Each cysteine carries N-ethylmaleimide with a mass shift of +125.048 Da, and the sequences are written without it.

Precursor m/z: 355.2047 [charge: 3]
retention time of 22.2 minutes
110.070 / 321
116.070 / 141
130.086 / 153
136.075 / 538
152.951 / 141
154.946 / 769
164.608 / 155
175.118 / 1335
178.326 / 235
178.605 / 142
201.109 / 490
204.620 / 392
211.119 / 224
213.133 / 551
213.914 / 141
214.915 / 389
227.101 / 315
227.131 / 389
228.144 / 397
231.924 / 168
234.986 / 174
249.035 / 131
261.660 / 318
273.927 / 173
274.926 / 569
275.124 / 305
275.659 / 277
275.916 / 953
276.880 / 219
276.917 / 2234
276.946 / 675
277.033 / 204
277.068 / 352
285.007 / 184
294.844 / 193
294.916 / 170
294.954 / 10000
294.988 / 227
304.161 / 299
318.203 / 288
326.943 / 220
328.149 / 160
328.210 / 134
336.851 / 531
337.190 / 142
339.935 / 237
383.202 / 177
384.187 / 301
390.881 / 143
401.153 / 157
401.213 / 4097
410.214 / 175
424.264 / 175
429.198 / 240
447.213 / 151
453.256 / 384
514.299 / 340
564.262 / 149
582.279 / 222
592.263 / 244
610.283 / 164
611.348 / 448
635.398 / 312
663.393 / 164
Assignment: ARQPPLPER [0.99]
Chemical formula: C46H78N16O13
Error: -1.1 ppm
Matched intensity: 29%
Measured neutral mass: 1062.592 Da
Stretches of unproven order: A1-R2
Identified fragments: 175.118 is y1; 304.161 is y2; 401.213 is y3; 201.109 is y3^2; 514.299 is y4; 611.348 is y5; 228.144 is b2; 178.605 is b3^2; 453.256 is b4; 227.131 is b4^2; 275.659 is b5^2; 663.393 is b6; 383.202 is y3-18; 384.187 is y3-17; 410.214 is y7-17^2; 211.119 is b2-17; 328.210 is a3; 635.398 is a6

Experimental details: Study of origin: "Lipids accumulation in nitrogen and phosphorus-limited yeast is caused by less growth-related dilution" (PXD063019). Organisms in this study: Yarrowia lipolytica and Rhodotorula toruloides. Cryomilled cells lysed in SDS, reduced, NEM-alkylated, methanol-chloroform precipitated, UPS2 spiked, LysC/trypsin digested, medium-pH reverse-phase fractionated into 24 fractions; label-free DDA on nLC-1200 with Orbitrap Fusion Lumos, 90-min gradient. The sample: strain: IFO0880; material: cells; method: label-free data-dependent acquisition, Orbitrap Fusion Lumos. The proteins had been digested by trypsin. Fragmentation technique: HCD.